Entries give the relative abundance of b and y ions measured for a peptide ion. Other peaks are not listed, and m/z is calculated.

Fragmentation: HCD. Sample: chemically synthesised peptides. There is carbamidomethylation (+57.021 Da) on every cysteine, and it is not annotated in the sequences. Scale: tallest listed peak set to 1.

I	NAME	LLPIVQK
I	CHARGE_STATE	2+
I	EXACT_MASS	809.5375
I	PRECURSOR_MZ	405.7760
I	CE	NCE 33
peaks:
147.113  0.230 [y1]; 227.175  0.180 [b2]; 275.171  0.370 [y2]; 292.692  0.600 [y5(2+)]; 324.228  0.050 [b3]; 374.240  0.620 [y3]; 487.324  0.290 [y4]; 584.377  1.000 [y5];
697.461  0.030 [y6]
END

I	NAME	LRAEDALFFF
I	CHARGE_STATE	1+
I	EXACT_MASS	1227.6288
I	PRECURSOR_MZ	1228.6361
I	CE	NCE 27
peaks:
270.192  0.040 [b2]; 470.272  0.130 [b4]; 585.299  1.000 [b5]; 656.336  0.070 [b6]; 769.420  0.060 [b7]; 916.489  0.090 [b8]; 1063.557  0.200 [b9]; 1115.552  0.020 [y9]
END

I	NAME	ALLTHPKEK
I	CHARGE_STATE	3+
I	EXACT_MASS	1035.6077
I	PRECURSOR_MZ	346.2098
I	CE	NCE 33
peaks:
147.113  0.220 [y1]; 185.128  0.110 [b2]; 276.155  0.280 [y2]; 319.685  0.210 [y5(2+)]; 370.208  0.080 [y6(2+)]; 404.250  0.160 [y3]; 426.751  0.060 [y7(2+)]; 483.293  0.260 [y8(2+)];
501.303  1.000 [y4]; 638.362  0.100 [y5]; 739.410  0.090 [y6]; 852.494  0.040 [y7]
END

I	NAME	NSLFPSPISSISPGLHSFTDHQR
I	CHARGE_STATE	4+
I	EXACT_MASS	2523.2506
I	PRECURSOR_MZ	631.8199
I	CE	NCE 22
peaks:
202.082  0.130 [b2]; 315.166  0.370 [b3]; 432.214  0.030 [y11(3+)]; 440.236  0.020 [y3]; 461.225  0.060 [y12(3+)]; 462.235  0.240 [b4]; 527.930  0.030 [y14(3+)]; 556.941  0.130 [y15(3+)];
599.292  0.020 [y10(2+)]; 626.987  0.330 [y17(3+)]; 646.320  0.080 [b6]; 647.818  0.370 [y11(2+)]; 655.997  0.040 [y18(3+)]; 688.348  1.000 [y19(3+)]; 691.334  0.890 [y12(2+)]; 737.371  0.580 [y20(3+)];
743.372  0.080 [b7]; 747.876  0.170 [y13(2+)]; 775.066  0.080 [y21(3+)]; 791.392  0.240 [y14(2+)]; 834.908  0.870 [y15(2+)]; 856.456  0.070 [b8]; 890.411  0.010 [y7]; 891.450  0.090 [y16(2+)];
939.977  0.100 [y17(2+)]; 1030.520  0.050 [b10]; 1032.019  0.040 [y19(2+)]
END

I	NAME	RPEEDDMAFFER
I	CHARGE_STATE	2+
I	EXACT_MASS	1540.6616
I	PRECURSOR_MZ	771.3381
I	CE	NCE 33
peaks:
175.119  1.000 [y1]; 254.161  0.280 [b2]; 304.162  0.050 [y2]; 383.204  0.110 [b3]; 451.230  0.060 [y3]; 472.693  0.030 [b8(2+)]; 512.246  0.100 [b4]; 598.298  0.050 [y4];
627.273  0.420 [b5]; 669.336  0.050 [y5]; 693.288  0.110 [y11(2+)]; 742.300  0.970 [b6]; 800.376  0.820 [y6]; 873.341  0.120 [b7]; 915.403  0.390 [y7]; 944.378  0.330 [b8];
1030.430  0.130 [y8]; 1091.446  0.310 [b9]; 1159.472  0.220 [y9]; 1238.515  0.120 [b10]; 1288.515  0.170 [y10]; 1367.557  0.250 [b11]; 1385.568  0.450 [y11]
END

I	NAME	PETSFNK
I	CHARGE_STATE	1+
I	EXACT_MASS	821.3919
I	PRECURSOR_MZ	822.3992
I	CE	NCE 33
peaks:
147.113  0.150 [y1]; 227.103  1.000 [b2]; 261.156  0.790 [y2]; 328.150  0.830 [b3]; 408.224  0.570 [y3]; 415.182  0.510 [b4]; 495.256  0.690 [y4]; 562.251  0.200 [b5];
596.304  0.900 [y5]; 676.294  0.210 [b6]; 725.346  0.220 [y6]
END

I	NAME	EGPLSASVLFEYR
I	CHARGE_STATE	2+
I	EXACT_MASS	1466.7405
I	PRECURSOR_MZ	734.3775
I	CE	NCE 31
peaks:
175.119  0.190 [y1]; 187.071  0.100 [b2]; 284.124  0.180 [b3]; 338.182  0.350 [y2]; 397.208  0.040 [b4]; 457.243  0.030 [y7(2+)]; 467.225  0.170 [y3]; 484.240  0.040 [b5];
555.277  0.030 [b6]; 614.293  0.290 [y4]; 641.346  0.080 [y11(2+)]; 727.377  0.640 [y5]; 826.446  0.370 [y6]; 913.478  0.780 [y7]; 984.515  0.760 [y8]; 1071.547  1.000 [y9];
1184.631  0.130 [y10]; 1281.684  0.030 [y11]
END

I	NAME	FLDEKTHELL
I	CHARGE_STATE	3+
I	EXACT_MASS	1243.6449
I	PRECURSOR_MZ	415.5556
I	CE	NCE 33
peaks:
132.102  1.000 [y1]; 245.186  0.490 [y2]; 261.160  0.480 [b2]; 370.719  0.080 [y6(2+)]; 376.187  0.210 [b3]; 435.240  0.160 [y7(2+)]; 436.219  0.180 [b7(2+)]; 492.753  0.230 [y8(2+)];
500.740  0.140 [b8(2+)]; 505.229  0.040 [b4]; 511.287  0.180 [y4]; 549.295  0.100 [y9(2+)]; 612.335  0.140 [y5]; 734.372  0.040 [b6]; 740.430  0.140 [y6]; 869.473  0.190 [y7];
871.431  0.140 [b7]; 984.500  0.250 [y8]; 1000.473  0.070 [b8]
END

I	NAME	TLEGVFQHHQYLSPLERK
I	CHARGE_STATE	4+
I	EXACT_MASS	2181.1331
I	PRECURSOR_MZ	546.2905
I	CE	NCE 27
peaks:
147.113  0.040 [y1]; 215.139  0.330 [b2]; 321.700  0.070 [y5(2+)]; 344.182  0.020 [b3]; 365.216  0.020 [y6(2+)]; 432.257  0.020 [y3]; 469.921  0.010 [y11(3+)]; 500.271  0.020 [b5];
514.256  0.010 [b13(3+)]; 545.341  0.020 [y4]; 546.607  0.300 [b14(3+)]; 561.630  0.090 [y13(3+)]; 567.319  0.020 [y9(2+)]; 594.653  0.020 [y14(3+)]; 613.660  0.350 [y15(3+)]; 635.849  0.020 [y10(2+)];
642.393  0.150 [y5]; 656.674  1.000 [y16(3+)]; 670.823  0.030 [b11(2+)]; 679.350  0.020 [b17(3+)]; 694.369  0.080 [y17(3+)]; 704.378  0.050 [y11(2+)]; 727.365  0.030 [b12(2+)]; 729.425  0.100 [y6];
768.408  0.030 [y12(2+)]; 770.881  0.030 [b13(2+)]; 841.942  0.080 [y13(2+)]; 842.509  0.030 [y7]; 919.987  0.020 [y15(2+)]; 1005.573  0.020 [y8]
END

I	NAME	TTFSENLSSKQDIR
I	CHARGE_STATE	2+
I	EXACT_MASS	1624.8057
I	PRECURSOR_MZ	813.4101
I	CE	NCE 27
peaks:
175.119  0.071 [y1]; 203.103  0.071 [b2]; 288.203  1.000 [y2]; 531.289  0.143 [y4]; 638.828  0.143 [y11(2+)]; 712.362  0.500 [y12(2+)]; 746.416  0.143 [y6]; 762.886  0.071 [y13(2+)];
793.373  0.071 [b7]; 833.448  0.428 [y7]; 946.532  0.143 [y8]; 1060.575  0.214 [y9]; 1189.617  0.071 [y10]; 1276.649  0.143 [y11]; 1338.617  0.571 [b12]; 1423.718  0.071 [y12]
END

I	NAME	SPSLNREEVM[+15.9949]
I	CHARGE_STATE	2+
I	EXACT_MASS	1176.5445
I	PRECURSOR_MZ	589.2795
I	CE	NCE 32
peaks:
166.053  1.000 [y1]; 185.092  0.410 [b2]; 265.122  0.180 [y2]; 272.124  0.120 [b3]; 392.701  0.020 [b7(2+)]; 457.222  0.120 [b8(2+)]; 506.757  0.030 [b9(2+)]; 545.763  0.250 [y9(2+)];
679.308  0.060 [y5]; 784.395  0.070 [b7]; 793.351  0.290 [y6]; 906.435  0.220 [y7]; 913.437  0.670 [b8]; 993.467  0.550 [y8]; 1012.506  0.310 [b9]
END

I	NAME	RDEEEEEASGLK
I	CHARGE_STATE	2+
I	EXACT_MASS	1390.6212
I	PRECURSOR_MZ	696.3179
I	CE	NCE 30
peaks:
147.113  0.710 [y1]; 260.197  0.170 [y2]; 272.135  0.120 [b2]; 317.218  0.280 [y3]; 394.656  0.030 [b6(2+)]; 401.178  0.090 [b3]; 404.250  0.280 [y4]; 459.178  0.140 [b7(2+)];
475.287  0.280 [y5]; 494.696  0.090 [b8(2+)]; 530.221  0.120 [b4]; 538.212  0.060 [b9(2+)]; 566.723  0.020 [b10(2+)]; 604.330  0.090 [y6]; 659.263  0.170 [b5]; 733.373  0.090 [y7];
788.306  0.230 [b6]; 862.415  0.070 [y8]; 917.348  0.470 [b7]; 988.385  0.300 [b8]; 991.458  0.090 [y9]; 1075.417  0.220 [b9]; 1120.500  0.080 [y10]; 1132.439  1.000 [b10];
1235.527  0.070 [y11]; 1245.523  0.640 [b11]
END